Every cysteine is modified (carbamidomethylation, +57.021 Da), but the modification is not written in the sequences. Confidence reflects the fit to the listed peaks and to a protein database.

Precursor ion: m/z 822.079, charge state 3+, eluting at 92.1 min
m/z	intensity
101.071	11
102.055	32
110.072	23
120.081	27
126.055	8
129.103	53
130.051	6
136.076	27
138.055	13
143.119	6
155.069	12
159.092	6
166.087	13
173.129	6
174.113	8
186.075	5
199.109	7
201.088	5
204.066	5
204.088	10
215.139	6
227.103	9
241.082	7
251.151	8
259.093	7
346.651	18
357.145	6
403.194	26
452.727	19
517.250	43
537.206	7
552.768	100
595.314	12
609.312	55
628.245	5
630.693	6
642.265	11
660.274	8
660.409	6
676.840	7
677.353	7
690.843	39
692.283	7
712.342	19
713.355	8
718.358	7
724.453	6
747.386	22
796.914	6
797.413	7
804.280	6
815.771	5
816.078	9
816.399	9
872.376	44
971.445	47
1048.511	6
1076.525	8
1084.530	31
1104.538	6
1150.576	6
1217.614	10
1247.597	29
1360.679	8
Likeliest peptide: HLCGSHLVEALYLVCGERGFF (highly likely, 90%)
Calculated monoisotopic mass: 2463.1828 Da; Explained intensity: 68%; Bond coverage: 13 of 20; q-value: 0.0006; Precursor neutral mass: 2463.215 Da; Residues whose order the peaks leave open: H1-L2, C3-H6, G16-G19
Labelled peaks: 166.087 y1, 712.342 y6, 872.376 y7, 971.445 y8, 1084.530 y9, 1247.597 y10, 1360.679 y11, 251.151 b2, 346.651 b6^2+, 403.194 b7^2+, 452.727 b8^2+, 517.250 b9^2+, 1104.538 b10, 552.768 b10^2+, 1217.614 b11, 609.312 b11^2+, 690.843 b12^2+, 747.386 b13^2+, 796.914 b14^2+, 1076.525 b19^2+, 816.399 parent-17^3+, 201.088 internal EA, 102.055 imm E, 110.072 imm H, 120.081 imm F, 136.076 imm Y, 797.413 b14^2+ M+1

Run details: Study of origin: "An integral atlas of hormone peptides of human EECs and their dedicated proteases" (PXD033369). Biological source: Homo sapiens. Sample conditions: genotype: CPE knockout. The peptides were analyzed without enzymatic digestion. Instrument | Orbitrap Exploris 480.